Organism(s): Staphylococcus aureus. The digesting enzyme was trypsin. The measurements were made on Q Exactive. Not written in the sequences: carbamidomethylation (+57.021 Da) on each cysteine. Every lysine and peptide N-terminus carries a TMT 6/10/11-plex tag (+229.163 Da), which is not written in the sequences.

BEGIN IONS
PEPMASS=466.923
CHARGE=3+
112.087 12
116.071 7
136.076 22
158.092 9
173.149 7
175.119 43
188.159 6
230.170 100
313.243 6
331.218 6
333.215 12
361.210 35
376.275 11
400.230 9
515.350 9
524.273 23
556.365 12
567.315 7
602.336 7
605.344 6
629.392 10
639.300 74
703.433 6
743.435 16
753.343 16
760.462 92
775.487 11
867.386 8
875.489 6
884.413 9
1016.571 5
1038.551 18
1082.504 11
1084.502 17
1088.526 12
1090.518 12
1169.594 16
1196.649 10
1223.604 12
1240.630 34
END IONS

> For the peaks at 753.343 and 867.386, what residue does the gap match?
Spacing 114.043 -> asparagine (N), residue mass 114.043.

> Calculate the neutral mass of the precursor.
In daltons, 1397.747, from (m/z − 1.00728) × 3.

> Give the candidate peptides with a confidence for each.
* MYDNNKR (confidence 0.99)

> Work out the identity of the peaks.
{"imm R-NH3": 112.087, "imm Y": 136.076, "y1-NH3": 158.092, "y1": 175.119, "tag ion": 230.170, "a1": 333.215, "b1": 361.210, "y2-NH3": 515.350, "b2": 524.273, "y3-NH3": 629.392, "b3": 639.300, "y4-NH3": 743.435, "b4": 753.343, "y4": 760.462, "b5": 867.386, "y5": 875.489, "y6": 1038.551}

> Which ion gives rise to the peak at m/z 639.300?
Peak at m/z 639.300, assigned b3: the first 3 residues (MYD), charge 1+.

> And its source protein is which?
ATP-dependent zinc metalloprotease FtsH (ftsH, A0A0E7WS66), residues 154 to 160 (shared; other genes: 2).